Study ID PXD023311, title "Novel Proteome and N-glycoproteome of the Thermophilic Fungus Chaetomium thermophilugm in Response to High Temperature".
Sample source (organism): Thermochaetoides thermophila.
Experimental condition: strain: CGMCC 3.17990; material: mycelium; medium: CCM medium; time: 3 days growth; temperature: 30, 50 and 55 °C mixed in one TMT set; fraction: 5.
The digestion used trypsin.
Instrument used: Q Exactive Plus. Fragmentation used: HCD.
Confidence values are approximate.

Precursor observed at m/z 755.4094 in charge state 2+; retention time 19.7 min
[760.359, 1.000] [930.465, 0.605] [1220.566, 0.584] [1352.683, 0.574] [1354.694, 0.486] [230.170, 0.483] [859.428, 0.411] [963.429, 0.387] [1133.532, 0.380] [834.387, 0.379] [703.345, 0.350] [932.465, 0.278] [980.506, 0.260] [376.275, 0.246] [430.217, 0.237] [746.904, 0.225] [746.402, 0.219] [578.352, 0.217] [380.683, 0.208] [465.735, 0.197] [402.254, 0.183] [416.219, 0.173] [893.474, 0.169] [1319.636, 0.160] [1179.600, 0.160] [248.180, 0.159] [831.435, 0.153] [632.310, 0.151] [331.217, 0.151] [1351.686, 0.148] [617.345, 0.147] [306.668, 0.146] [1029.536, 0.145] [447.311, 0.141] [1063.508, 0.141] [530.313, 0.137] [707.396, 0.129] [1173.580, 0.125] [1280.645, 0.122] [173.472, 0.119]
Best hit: [TMT6plex]-TAQSWEMAK[TMT6plex]
Confidence: 0.99
Modified residues: a TMT 6/10/11-plex tag on the N-terminus and a TMT 6/10/11-plex tag on K9
Matched intensity: 31%
Organism: Chaetomium thermophilum
Stretches of unproven order: none
Fragment matches: 376.275 [y1], 447.311 [y2], 578.352 [y3], 707.396 [y4], 893.474 [y5], 980.506 [y6], 1179.600 [y8], 331.217 [b1], 402.254 [b2], 530.313 [b3], 617.345 [b4], 932.465 [b6], 1063.508 [b7], 746.402 [precursor-H2O^2], 230.170 [whole tag], 746.904 [precursor-H2O^2 iso1]